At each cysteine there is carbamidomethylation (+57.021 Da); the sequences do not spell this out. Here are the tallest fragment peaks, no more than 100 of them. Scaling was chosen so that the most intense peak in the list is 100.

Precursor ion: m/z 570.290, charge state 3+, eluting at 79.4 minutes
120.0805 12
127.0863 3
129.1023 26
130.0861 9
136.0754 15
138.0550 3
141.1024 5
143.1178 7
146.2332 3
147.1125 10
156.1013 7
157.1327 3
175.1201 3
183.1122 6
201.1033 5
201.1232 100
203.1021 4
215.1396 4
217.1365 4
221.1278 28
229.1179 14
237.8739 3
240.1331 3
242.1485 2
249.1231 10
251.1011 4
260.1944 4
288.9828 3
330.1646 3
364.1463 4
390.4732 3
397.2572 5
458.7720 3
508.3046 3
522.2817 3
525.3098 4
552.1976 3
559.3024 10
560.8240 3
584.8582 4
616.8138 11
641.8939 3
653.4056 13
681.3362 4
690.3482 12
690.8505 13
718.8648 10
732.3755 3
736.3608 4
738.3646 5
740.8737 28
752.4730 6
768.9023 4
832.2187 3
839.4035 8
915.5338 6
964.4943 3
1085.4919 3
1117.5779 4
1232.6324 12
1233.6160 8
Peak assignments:
- y1, 147.1125
- y2, 260.1944
- y3, 397.2572
- y4, 525.3098
- y5, 653.4056
- y6, 752.4730
- y7, 915.5338
- y9, 1117.5779
- y9++, 559.3024
- y10, 1232.6324
- y10++, 616.8138
- y11++, 690.3482
- y12++, 740.8737
- b2, 229.1179
- b3, 330.1646
- y1-H2O, 129.1023
- y1-NH3, 130.0861
- y11-H2O++, 681.3362
- a2, 201.1232
- int. IT, 215.1396
- int. TF-CO, 221.1278
- int. TF, 249.1231
- int. TFD, 364.1463
- imm. F, 120.0805
- imm. Y, 136.0754
- y11++ isotope, 690.8505
Sequence: DITFDSDYVKQHLK (confidence 99%)
Mods: none | Share of listed intensity explained: 72% | Bonds covered: 11 of 13 | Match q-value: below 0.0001 | Protein's organism: Bacillus atrophaeus

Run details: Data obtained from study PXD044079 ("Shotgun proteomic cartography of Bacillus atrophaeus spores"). Sample: Bacillus atrophaeus ATCC 9372. Digestion was done with trypsin. Acquisition instrument: Q Exactive HF.